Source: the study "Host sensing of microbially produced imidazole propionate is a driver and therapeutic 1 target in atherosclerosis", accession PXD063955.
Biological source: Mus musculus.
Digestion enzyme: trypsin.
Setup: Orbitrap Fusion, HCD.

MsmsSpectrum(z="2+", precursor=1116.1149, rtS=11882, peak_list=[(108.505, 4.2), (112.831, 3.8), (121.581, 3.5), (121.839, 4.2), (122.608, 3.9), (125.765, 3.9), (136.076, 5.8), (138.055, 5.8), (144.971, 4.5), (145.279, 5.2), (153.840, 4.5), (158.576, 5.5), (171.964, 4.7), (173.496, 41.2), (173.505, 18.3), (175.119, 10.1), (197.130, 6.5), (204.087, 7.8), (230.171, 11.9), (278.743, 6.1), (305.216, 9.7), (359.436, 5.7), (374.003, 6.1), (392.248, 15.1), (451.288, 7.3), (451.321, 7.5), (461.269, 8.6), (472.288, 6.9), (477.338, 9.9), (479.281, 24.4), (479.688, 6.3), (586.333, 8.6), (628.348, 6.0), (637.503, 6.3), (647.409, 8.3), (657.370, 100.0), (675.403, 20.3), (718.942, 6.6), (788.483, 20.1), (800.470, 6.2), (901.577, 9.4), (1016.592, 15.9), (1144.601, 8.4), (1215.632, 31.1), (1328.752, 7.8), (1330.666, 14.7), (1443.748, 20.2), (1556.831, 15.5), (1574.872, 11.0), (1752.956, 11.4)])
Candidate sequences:
1. [TMTpro]-SSPVIIDASTAIDAPSNLR (0.99)
Theoretical neutral mass: 2230.2130 Da
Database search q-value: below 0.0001
Protein: Fibronectin (Fn1, P11276)
Residues: 1982-2000
Protein's organism: Mus musculus
Measured neutral mass: 2230.215 Da
Order not shown by the fragments: P3-V4, S9-D13, P15-L18
Fragment annotation: 175.119 is y1, 586.333 is y5, 657.370 is y6, 1144.601 is y11, 1215.632 is y12, 1330.666 is y13, 1443.748 is y14, 1556.831 is y15, 1752.956 is y17, 392.248 is b1, 479.281 is b2, 675.403 is b4, 788.483 is b5, 901.577 is b6, 1016.592 is b7, 1574.872 is b13, 461.269 is b2-H2O, 1328.752 is b11-H2O, 451.288 is a2, 647.409 is a4, 197.130 is internal PV, 305.216 is whole tag